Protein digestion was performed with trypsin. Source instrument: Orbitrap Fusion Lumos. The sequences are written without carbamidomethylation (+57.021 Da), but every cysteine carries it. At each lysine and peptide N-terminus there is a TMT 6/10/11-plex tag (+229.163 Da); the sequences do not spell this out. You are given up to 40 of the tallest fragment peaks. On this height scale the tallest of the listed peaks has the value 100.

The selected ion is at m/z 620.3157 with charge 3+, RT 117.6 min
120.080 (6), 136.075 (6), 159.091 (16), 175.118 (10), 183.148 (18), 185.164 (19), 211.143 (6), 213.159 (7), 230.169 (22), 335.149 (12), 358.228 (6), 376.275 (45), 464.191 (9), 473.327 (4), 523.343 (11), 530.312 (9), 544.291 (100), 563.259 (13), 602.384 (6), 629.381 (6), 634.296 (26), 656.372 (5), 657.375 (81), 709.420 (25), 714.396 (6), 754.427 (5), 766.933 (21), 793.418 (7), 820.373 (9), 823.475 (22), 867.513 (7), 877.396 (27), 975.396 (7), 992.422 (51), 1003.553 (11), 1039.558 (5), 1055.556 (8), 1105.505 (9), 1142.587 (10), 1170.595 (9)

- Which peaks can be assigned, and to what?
  y1 +R at 175.118 | y2 +C at 335.149 | y3 +E at 464.191 | y4 +V at 563.259 | y5 +A at 634.296 | y6 +W at 820.373 | y7 +G at 877.396 | y8 +N(+0.98) at 992.422 | y9 +I at 1105.505 | b1 +Q at 358.228 | b3 +AD at 544.291 | b4 +I at 657.375 | b5 +P at 754.427 | b6 +I at 867.513 | b8 +N(+0.98)G at 1039.558 | y8-NH3 at 975.396 | a4 at 629.381 | int IP-CO at 183.148 | int IP at 211.143 | immonium W at 159.091 | whole tag at 230.169

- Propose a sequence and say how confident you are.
  QADIPIN(+0.98)GWAVECR - confident, 99%

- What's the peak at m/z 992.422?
  m/z 992.422 is assigned as y8, that is, the last 8 residues (NGWAVECR), charge 1+.

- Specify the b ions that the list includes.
  b1, b3, b4, b5, b6 and b8.

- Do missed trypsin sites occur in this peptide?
  None.

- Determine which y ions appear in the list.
  y1, y2, y3, y4, y5, y6, y7, y8 and y9.